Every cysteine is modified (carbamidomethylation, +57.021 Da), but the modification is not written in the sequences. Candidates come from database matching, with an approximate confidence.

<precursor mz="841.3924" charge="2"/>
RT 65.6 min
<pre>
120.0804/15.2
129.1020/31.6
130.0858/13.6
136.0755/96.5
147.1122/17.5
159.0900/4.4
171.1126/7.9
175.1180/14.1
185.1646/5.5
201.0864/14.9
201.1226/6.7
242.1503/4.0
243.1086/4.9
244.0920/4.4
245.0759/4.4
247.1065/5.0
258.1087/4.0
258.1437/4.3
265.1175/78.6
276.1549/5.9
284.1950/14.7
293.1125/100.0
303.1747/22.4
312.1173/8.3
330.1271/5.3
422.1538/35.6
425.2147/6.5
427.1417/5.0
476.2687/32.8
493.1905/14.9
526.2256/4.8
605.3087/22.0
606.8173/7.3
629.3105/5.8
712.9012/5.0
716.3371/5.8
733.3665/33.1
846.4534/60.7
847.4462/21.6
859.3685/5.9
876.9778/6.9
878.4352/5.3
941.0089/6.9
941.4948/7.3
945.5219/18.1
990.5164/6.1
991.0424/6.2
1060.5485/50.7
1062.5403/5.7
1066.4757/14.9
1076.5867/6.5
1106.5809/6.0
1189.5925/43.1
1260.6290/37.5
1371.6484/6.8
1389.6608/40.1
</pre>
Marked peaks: 147.1122 [y1], 276.1549 [y2], 476.2687 [y4], 605.3087 [y5], 733.3665 [y6], 846.4534 [y7], 945.5219 [y8], 1060.5485 [y9], 1189.5925 [y10], 1260.6290 [y11], 1389.6608 [y12], 293.1125 [b2], 422.1538 [b3], 493.1905 [b4], 129.1020 [y1-H2O], 130.0858 [y1-NH3], 258.1437 [y2-H2O], 716.3371 [y6-NH3], 1371.6484 [y12-H2O], 265.1175 [a2], 201.0864 [EA internal], 201.1226 [SL internal], 242.1503 [LQ internal], 245.0759 [ED internal], 258.1087 [QE internal], 312.1173 [EEA-H2O internal], 330.1271 [EEA internal], 136.0755 [imm Y]
Top candidate: YEEAEDVLQESLEK 99%
PTMs: none
Formula: C72H112N16O30
Calculated monoisotopic mass: 1680.7730 Da
Explained intensity: 77%
Cleavages seen: 11 of 13

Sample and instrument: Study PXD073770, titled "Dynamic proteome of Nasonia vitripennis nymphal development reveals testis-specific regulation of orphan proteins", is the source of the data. The sample is from Nasonia vitripennis. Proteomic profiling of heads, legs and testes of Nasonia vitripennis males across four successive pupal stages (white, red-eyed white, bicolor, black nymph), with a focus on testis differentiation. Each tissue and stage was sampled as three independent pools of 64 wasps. Digestion was done with trypsin. Acquisition instrument: Q Exactive HF.